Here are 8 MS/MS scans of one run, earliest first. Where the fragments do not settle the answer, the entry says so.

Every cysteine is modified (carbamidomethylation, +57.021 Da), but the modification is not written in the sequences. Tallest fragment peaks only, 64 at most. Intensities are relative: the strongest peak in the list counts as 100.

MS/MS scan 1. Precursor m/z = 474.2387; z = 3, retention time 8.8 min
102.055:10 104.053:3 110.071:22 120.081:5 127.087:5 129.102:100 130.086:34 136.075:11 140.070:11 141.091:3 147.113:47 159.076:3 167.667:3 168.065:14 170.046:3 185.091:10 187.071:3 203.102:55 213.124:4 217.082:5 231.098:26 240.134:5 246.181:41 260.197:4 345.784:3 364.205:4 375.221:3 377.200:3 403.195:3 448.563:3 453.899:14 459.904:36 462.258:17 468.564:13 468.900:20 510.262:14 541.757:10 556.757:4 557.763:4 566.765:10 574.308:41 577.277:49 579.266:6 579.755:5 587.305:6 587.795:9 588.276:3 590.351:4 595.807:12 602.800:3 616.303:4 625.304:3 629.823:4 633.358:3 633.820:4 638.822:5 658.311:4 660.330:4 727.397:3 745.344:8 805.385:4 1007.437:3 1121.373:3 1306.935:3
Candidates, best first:
1. (+43.01)-TEKYEHKSEVK - 0.90
Explained intensity: 52%
Peak identities:
102.055 → imm E
110.071 → imm H
129.102 → y1-H2O
130.086 → y1-NH3
136.075 → imm Y
147.113 → y1
246.181 → y2
364.205 → y6(2+)
375.221 → y3
462.258 → y4
468.564 → precursor-NH3(3+)
468.900 → precursor-NH3(3+) M+1
510.262 → y8(2+)
574.308 → y9(2+)
579.266 → b9-H2O(2+)
579.755 → b9-NH3(2+)
588.276 → b9(2+)
590.351 → y5
629.823 → y10-H2O(2+)
638.822 → y10(2+)
727.397 → y6

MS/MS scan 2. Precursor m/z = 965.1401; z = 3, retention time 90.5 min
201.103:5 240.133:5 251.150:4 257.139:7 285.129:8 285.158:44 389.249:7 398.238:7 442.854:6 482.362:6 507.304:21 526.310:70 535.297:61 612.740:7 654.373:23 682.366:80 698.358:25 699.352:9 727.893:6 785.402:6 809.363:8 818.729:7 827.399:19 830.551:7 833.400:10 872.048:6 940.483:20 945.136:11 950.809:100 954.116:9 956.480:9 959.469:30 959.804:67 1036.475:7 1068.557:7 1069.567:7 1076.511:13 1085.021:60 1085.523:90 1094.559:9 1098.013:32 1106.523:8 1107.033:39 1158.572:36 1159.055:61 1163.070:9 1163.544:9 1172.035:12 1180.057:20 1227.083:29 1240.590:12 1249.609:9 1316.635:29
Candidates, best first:
1. GNLLHFPSSQGEEEKEK(+43.01)LEGDHTIR - 0.35
2. GNLLHFPSSQGEEEK(+43.01)EKLEGDHTIR - 0.35
3. (+43.01)-GNLLHFPSSQGEEEKEKLEGDHTIR - 0.20
Peak identities (top candidate):
285.158 → b3
389.249 → y3
398.238 → b4
507.304 → a5
526.310 → y4
535.297 → b5
654.373 → a6
682.366 → b6
698.358 → y6
827.399 → y7
940.483 → y8
959.469 → precursor-NH3(3+)
959.804 → precursor-NH3(3+) M+1
1094.559 → y9-NH3
1098.013 → y19-NH3(2+)
1106.523 → y19(2+)
1180.057 → y20(2+)

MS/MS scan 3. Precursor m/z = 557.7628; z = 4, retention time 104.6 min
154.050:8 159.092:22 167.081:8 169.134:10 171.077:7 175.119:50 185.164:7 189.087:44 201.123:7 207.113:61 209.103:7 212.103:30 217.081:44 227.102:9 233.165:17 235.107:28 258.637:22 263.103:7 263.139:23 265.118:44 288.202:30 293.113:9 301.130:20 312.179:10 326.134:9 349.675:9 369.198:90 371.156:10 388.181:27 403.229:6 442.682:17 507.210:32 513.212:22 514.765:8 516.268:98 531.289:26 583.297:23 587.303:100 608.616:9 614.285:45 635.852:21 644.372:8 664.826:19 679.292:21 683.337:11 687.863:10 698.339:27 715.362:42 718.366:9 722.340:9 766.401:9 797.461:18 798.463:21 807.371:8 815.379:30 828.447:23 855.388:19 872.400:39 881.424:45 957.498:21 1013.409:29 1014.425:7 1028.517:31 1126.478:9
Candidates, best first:
1. (+43.01)-SEKPNWDYHAEIQAFGHR - 0.99
Explained intensity: 51%
Peak identities:
159.092 → imm W
175.119 → y1
209.103 → int HA
212.103 → int PN
258.637 → y4(2+)
301.130 → int NW
312.179 → y2
349.675 → y6-NH3(2+)
369.198 → y3
371.156 → b3-NH3
388.181 → b3
514.765 → y9(2+)
516.268 → y4
583.297 → y10(2+)
587.303 → y5
614.285 → y15(3+)
664.826 → y11(2+)
698.339 → y6-NH3
715.362 → y6
722.340 → y12(2+)
815.379 → y13(2+)
828.447 → y7
872.400 → y14(2+)
1028.517 → y9

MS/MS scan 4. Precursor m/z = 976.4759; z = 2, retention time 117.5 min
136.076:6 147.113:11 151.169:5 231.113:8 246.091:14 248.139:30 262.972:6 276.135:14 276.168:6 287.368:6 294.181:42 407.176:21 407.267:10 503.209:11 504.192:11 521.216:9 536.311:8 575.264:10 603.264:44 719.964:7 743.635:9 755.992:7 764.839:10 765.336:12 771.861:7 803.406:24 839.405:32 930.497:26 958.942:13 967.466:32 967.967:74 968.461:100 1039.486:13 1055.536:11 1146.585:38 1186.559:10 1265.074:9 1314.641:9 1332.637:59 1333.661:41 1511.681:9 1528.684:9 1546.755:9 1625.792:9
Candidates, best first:
1. QFMNVWTDHEKEIFK - 0.99
Explained intensity: 69%
Peak identities:
147.113 → y1
246.091 → int MN
248.139 → a2
276.135 → b2
294.181 → y2
407.176 → b3
407.267 → y3
503.209 → b4-H2O
504.192 → b4-NH3
521.216 → b4
536.311 → y4
603.264 → b5-NH3
764.839 → b12-NH3(2+)
765.336 → b12-NH3(2+) M+1
930.497 → y7
967.466 → precursor-H2O(2+)
967.967 → precursor-NH3(2+)
968.461 → precursor-NH3(2+) M+1
1146.585 → y9
1314.641 → y10-H2O
1332.637 → y10

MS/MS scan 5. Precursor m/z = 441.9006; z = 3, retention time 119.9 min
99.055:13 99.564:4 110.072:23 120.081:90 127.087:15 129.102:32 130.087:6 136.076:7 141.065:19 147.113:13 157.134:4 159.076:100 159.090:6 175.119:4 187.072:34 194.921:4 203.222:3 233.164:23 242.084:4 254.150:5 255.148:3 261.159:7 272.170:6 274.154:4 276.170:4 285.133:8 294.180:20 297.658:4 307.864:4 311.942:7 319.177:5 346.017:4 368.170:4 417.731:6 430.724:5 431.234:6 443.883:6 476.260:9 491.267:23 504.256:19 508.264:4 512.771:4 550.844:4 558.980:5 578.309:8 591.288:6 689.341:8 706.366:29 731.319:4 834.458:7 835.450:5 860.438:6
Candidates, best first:
1. (+43.01)-DAIFKQFHFK - 0.99
Explained intensity: 42%
Peak identities:
110.072 → imm H
120.081 → imm F
129.102 → y1-H2O
130.087 → y1-NH3
147.113 → y1
276.170 → y2-H2O
294.180 → y2
417.731 → y6(2+)
431.234 → y3
491.267 → y7(2+)
578.309 → y4
689.341 → y5-NH3
706.366 → y5
834.458 → y6

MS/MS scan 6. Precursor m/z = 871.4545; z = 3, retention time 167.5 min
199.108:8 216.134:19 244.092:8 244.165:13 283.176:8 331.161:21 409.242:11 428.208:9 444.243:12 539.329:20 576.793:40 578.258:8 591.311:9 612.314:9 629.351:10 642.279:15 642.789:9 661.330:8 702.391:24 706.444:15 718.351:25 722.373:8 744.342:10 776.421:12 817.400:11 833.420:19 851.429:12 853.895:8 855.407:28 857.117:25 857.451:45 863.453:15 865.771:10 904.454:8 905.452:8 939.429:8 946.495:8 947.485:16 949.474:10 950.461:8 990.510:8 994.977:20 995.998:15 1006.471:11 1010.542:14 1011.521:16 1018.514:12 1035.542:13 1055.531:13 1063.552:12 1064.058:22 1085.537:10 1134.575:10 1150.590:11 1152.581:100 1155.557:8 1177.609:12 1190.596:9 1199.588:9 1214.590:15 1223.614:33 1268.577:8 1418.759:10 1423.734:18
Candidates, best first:
1. SKDIFDQLAK(+43.01)SLAPSIHGHDYVK - 0.98
Explained intensity: 46%
Peak identities:
199.108 → b2-NH3
216.134 → b2
244.092 → int DQ
331.161 → b3
409.242 → y3
428.208 → y7(2+)
444.243 → b4
576.793 → y10(2+)
591.311 → b5
612.314 → y11(2+)
661.330 → y5
718.351 → y6
722.373 → b13-NH3(2+)
855.407 → y7
865.771 → precursor-NH3(3+)
947.485 → b8
1011.521 → y18(2+)
1018.514 → b9
1055.531 → y9
1134.575 → y10-H2O
1152.581 → y10
1190.596 → y21-NH3(2+)
1223.614 → y11
1423.734 → y13

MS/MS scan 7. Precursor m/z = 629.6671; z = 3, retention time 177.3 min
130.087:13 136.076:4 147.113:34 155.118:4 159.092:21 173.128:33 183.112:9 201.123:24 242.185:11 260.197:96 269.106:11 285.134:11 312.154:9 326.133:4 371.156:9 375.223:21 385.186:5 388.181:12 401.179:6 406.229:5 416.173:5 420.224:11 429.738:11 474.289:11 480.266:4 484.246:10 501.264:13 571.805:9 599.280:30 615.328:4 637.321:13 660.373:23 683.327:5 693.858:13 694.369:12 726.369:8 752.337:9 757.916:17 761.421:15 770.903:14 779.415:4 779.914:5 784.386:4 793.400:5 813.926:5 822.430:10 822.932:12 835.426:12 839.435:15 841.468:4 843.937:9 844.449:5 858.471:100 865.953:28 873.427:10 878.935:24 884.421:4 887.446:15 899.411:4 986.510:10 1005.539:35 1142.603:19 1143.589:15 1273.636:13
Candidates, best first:
1. LSEK(+43.01)IMHFPTWVDLK - 0.95
2. (+43.01)-LSEKIMHFPTWVDLK - 0.05
Explained intensity: 76%
Peak identities (top candidate):
130.087 → y1-NH3
147.113 → y1
159.092 → imm W
173.128 → a2
183.112 → b2-H2O
201.123 → b2
242.185 → y2-H2O
260.197 → y2
269.106 → int MH
285.134 → int HF
312.154 → b3-H2O
375.223 → y3
385.186 → int PTW
388.181 → int SEK(+43.01)
401.179 → int WVD
416.173 → int MHF
429.738 → y7(2+)
474.289 → y4
484.246 → b4-NH3
501.264 → b4
571.805 → y9(2+)
599.280 → int PTWVD
637.321 → y10(2+)
660.373 → y5
693.858 → y11(2+)
761.421 → y6
770.903 → y12-NH3(2+)
779.415 → y12(2+)
779.914 → y12(2+) M+1
835.426 → y13-NH3(2+)
843.937 → y13(2+)
858.471 → y7
878.935 → y14-NH3(2+)
887.446 → y14(2+)
1005.539 → y8
1142.603 → y9
1273.636 → y10

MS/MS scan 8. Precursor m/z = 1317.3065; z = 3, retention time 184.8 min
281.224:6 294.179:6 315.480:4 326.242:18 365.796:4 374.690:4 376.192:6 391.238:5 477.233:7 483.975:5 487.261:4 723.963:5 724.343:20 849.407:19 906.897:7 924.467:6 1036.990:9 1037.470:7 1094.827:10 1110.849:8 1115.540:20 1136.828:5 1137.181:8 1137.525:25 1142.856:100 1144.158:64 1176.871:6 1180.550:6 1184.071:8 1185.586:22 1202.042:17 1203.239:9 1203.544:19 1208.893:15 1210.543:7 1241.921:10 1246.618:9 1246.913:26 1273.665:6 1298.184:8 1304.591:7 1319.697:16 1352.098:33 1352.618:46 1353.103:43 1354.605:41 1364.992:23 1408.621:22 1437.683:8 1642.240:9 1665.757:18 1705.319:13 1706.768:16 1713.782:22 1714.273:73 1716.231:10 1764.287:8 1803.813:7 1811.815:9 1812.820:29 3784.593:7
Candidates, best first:
1. VLLPTPPCGALQPGFPLQHDGERDPFTCPGFASQDK - 0.60
Peak identities:
326.242 → b3
477.233 → y4
849.407 → y8
1208.893 → y33(3+)
1352.098 → y24(2+)
1354.605 → y12
1713.782 → y31(2+)
1714.273 → y31(2+) M+1
1764.287 → y32(2+)
1803.813 → y33-H2O(2+)
1811.815 → y16
1812.820 → y33(2+)

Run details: The sample derives from Homo sapiens. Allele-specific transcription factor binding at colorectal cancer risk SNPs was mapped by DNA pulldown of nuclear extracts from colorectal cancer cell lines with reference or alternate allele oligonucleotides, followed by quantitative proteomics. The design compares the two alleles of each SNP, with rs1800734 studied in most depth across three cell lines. The sample: strain: LoVo. Digestion protease: trypsin. Fragmentation used: HCD.